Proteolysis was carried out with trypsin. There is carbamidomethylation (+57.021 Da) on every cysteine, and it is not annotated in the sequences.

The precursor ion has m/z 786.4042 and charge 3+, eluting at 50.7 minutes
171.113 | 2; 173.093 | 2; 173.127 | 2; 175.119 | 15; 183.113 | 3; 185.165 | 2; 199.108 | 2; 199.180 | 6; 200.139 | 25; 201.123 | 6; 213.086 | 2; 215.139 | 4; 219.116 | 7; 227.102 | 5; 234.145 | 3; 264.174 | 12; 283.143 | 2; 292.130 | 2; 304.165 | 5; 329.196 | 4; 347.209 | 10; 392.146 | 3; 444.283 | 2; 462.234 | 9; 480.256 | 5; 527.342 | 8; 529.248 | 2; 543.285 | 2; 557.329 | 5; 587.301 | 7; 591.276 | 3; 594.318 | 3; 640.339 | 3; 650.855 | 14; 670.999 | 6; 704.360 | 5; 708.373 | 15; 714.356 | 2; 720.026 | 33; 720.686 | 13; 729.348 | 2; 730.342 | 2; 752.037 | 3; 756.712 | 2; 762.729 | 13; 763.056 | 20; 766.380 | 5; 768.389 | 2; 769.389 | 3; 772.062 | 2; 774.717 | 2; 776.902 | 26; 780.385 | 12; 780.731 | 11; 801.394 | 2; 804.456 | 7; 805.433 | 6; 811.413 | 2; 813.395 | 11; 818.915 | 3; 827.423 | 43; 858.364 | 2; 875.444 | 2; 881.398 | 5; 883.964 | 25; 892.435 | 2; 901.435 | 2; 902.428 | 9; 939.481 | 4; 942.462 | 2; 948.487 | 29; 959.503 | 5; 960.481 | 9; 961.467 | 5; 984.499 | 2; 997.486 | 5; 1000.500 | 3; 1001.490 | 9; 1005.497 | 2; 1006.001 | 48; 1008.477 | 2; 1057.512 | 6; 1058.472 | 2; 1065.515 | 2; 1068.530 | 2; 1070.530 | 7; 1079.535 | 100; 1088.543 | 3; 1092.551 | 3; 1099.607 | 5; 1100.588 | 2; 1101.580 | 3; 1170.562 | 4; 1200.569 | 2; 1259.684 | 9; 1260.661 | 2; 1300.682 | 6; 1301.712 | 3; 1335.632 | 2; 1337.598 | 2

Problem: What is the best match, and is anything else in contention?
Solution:
- AKFDELTHDLVEMTAEPVRR (confidence 0.99)

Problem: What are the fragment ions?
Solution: {"173.09": "internal TA", "175.12": "y1", "183.11": "b2-NH3", "199.11": "internal EP-CO", "200.14": "b2", "215.14": "internal LT", "227.10": "internal EP", "264.17": "y4^2+", "329.20": "b3-H2O", "347.21": "b3", "392.15": "internal FDE", "462.23": "b4", "480.26": "y8^2+", "527.34": "y4", "529.25": "b9^2+", "591.28": "b5", "594.32": "y10^2+", "650.86": "y11^2+", "671.00": "y17^3+", "704.36": "b6", "708.37": "y12^2+", "720.03": "y18^3+", "768.39": "y13-NH3^2+", "776.90": "y13^2+", "780.73": "p-NH3^3+", "818.92": "y14-NH3^2+", "827.42": "y14^2+", "875.44": "y15-NH3^2+", "883.96": "y15^2+", "939.48": "y16-H2O^2+", "942.46": "b8", "948.49": "y16^2+", "959.50": "y8", "997.49": "y17-NH3^2+", "1006.00": "y17^2+", "1057.51": "b9", "1070.53": "y9-H2O", "1079.54": "y18^2+", "1088.54": "y9", "1170.56": "b10"}